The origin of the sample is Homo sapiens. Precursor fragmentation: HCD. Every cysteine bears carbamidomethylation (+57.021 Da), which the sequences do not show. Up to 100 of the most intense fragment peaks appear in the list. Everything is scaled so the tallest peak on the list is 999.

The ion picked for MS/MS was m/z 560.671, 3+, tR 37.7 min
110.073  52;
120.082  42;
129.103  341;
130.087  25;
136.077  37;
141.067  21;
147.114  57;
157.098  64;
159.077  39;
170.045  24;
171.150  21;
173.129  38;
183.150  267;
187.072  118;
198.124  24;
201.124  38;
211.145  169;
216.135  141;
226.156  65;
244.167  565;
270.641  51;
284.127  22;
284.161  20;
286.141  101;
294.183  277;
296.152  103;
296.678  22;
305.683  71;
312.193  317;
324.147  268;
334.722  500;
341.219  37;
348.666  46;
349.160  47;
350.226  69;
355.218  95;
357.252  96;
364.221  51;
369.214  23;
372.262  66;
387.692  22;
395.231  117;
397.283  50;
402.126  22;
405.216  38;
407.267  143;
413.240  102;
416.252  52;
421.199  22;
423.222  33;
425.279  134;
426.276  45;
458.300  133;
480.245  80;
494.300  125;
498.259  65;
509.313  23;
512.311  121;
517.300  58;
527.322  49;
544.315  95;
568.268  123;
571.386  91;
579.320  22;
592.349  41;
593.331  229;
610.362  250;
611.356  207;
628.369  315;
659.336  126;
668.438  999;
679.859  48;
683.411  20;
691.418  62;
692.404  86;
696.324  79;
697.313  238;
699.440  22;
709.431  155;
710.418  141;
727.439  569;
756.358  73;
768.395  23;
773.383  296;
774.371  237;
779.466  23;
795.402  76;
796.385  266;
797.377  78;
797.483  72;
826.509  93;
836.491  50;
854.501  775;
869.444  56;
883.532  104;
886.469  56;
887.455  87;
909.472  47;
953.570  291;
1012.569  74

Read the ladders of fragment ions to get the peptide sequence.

The precursor ion (m/z 560.671, charge 3+) has a neutral mass of 1678.991 Da.

Starting from water plus a proton (19.018), the y series reads from the C-terminus:
y1 147.114: +128.096 = K
y2 244.167: +97.053 = P
y3 357.252: +113.085 = L/I
y4 458.300: +101.048 = T
y5 571.386: +113.086 = L/I
y6 668.438: +97.052 = P
y7 797.483: +129.045 = E
y8 854.501: +57.018 = G
y9 953.570: +99.069 = V
From the last y ion to the intact peptide (MH+): 726.43 = an open gap

Reading from the N-terminal end, the b series starts at a proton (1.007):
b2 216.135: +215.128 = a gap, perhaps K + S
b4 426.276: +210.141 = a gap, perhaps L/I + P
b5 527.322: +101.046 = T
b6 628.369: +101.047 = T
b7 727.439: +99.070 = V
b8 826.509: +99.070 = V
b9 883.532: +57.023 = G
b10 1012.569: +129.037 = E

These steps get as far as [215.128][210.141]TTVVGEPLTLPK, leaving the gaps open. I and L are not distinguished.

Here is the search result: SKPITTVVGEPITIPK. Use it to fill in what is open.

215.128: SK, 215.127 by calculation
210.141: PI, 210.137 by calculation
The whole peptide comes to 1678.987 Da, against 1678.991 measured.

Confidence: almost certain
Peaks accounted for: y1-H2O (129.103), y1-NH3 (130.087), y1 (147.114), b3(2+) (157.098), GE-CO internal (159.077), TV-CO internal (173.129), PI-CO internal (183.150), GE internal (187.072), b2-H2O (198.124), TV internal (201.124), PI internal (211.145), b2 (216.135), y2-H2O (226.156), y2 (244.167), GEP internal (284.127), VGE internal (286.141), PIT-H2O internal (294.183), b6-H2O(2+) (305.683), PIT internal (312.193), y6(2+) (334.722), b7-H2O(2+) (355.218), y3 (357.252), b7(2+) (364.221), PITT internal (413.240), PITI internal (425.279), b4 (426.276), y4 (458.300), b5-H2O (509.313), PITTV internal (512.311), b5 (527.322), y5 (571.386), b6-H2O (610.362), b6 (628.369), y6 (668.438), a7 (699.440), b7-H2O (709.431), b7-NH3 (710.418), b7 (727.439), y7-H2O (779.466), y7 (797.483), b8 (826.509), y8-H2O (836.491), y8 (854.501), b9 (883.532), y9 (953.570), b10 (1012.569)